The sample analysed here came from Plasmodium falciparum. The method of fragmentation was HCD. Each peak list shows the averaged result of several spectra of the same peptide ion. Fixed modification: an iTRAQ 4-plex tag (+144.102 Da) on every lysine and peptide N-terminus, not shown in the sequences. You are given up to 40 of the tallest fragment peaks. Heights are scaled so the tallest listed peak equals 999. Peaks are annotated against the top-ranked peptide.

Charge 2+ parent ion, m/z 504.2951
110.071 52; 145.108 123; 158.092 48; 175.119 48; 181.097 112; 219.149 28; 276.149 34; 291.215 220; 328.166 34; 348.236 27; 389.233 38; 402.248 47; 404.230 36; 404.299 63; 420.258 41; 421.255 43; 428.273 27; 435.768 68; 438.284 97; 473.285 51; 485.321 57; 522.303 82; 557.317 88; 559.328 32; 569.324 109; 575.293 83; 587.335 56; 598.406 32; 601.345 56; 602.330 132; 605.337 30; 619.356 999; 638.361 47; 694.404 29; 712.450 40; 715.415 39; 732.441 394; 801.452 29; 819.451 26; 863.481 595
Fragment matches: 145.108 (intact tag); 158.092 (y1-NH3); 175.119 (y1); 276.149 (b1); 389.233 (b2); 404.230 (y3-NH3); 421.255 (y3); 522.303 (y4); 569.324 (b4-H2O); 587.335 (b4); 601.345 (y5-H2O); 602.330 (y5-NH3); 619.356 (y5); 715.415 (y6-NH3); 732.441 (y6)
Peptide candidates:
- MLPTFVR: 99%
PTMs: only the fixed ones
Formula: C44[13C]3H78N11[15N]O10S
Monoisotopic mass: 1006.5756 Da
Intensity explained: 53%
Stretches of unproven order: F5-V6